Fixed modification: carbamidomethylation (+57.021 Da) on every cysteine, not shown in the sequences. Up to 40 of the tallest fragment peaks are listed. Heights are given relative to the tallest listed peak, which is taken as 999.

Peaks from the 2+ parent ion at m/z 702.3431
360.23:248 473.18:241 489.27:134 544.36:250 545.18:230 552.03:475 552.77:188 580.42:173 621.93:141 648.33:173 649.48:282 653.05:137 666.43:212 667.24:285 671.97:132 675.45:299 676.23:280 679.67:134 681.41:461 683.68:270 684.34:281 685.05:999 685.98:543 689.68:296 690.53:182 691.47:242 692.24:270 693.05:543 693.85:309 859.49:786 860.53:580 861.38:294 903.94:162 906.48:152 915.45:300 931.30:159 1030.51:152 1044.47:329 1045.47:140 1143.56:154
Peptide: DEEGNPAFAIVNK - firm, 99%
PTMs: none; Chemical formula: C61H94N16O22; Intensity explained: 31%; Backbone bonds with an ion: 8 of 12; Observed mass: 1402.672 Da
Peaks accounted for:
360.23: y3
473.18: y4
544.36: y5
545.18: b5
580.42: y11++
691.47: y6
693.05: precursor-H2O++
859.49: y8
931.30: b9
1030.51: y10
1044.47: b10
1045.47: b10 isotope
1143.56: b11

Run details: For digestion, trypsin was used. Fragmentation | CID. Fragment m/z values are accurate only to about 0.5.